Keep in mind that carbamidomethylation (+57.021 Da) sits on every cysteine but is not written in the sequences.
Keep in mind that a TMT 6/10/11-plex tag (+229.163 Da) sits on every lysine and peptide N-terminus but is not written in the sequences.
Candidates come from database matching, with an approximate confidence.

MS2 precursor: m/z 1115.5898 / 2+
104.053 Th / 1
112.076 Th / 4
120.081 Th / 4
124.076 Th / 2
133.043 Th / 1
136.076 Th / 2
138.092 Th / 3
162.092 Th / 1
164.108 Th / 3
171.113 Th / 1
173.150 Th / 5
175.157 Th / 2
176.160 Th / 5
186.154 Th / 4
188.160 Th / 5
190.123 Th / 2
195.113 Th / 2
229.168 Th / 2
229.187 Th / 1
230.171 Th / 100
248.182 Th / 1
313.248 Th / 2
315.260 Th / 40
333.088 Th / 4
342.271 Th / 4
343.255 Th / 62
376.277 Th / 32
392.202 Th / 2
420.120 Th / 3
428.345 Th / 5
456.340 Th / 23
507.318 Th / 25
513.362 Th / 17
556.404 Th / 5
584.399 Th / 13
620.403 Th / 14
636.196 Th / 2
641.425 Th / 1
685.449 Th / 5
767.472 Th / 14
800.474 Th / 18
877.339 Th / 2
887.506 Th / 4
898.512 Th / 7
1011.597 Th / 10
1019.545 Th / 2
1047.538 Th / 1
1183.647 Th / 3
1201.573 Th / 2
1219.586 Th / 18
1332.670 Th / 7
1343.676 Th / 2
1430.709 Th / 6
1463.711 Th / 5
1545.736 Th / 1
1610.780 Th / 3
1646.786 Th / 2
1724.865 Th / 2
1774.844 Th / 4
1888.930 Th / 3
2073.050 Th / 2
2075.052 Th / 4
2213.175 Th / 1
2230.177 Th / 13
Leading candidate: IIGATDSCGDLMFLMK, probability 0.99
Molecular formula: C92[13C]8H166N20[15N]2O28S3
Theoretical neutral mass: 2229.1613 Da
Precursor mass error: +1.7 ppm
Bond coverage: 14 of 15
Organism: Homo sapiens
Precursor neutral mass: 2229.165 Da
Residues the ladder does not order: G9-D10
Annotated peaks:
whole tag: 230.171
b1: 343.255
a1: 315.260
y1: 376.277
y2: 507.318
b2: 456.340
b6: 800.474
b10: 1219.586
b3: 513.362
y3: 620.403
y4: 767.472
parent: 2230.177
b4: 584.399
y6: 1011.597
y5: 898.512
b11: 1332.670
y10: 1430.709
a4: 556.404
b12: 1463.711
b5: 685.449
a2: 428.345
internal-CGD: 333.088
b7: 887.506
F immonium: 120.081
y14: 1774.844
b13: 1610.780
y8: 1183.647
internal-DSCG: 420.120
internal-LMF: 392.202
y9: 1343.676
b10-18: 1201.573
y12: 1646.786
a8: 1019.545
y11: 1545.736
M immonium: 104.053
b8: 1047.538
internal-IG: 171.113
C(cam) immonium: 133.043

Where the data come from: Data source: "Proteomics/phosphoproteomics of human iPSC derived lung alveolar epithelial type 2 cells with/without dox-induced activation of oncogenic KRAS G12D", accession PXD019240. Material from Homo sapiens was analysed. Sample conditions: strain: iPSC line with NKX2-1 GFP and SFTPC tdTomato reporters; material: iPSC-derived alveolar epithelial type 2 cells; genotype: doxycycline-inducible KRAS G12D in AAVS1; extract: whole proteome; tmt mix: doxycycline vs vehicle. Digestion was done with trypsin. Acquired on Q Exactive HF-X. Peaks come from MaxQuant's processed lists, in which most multiply charged fragments are given as 1+.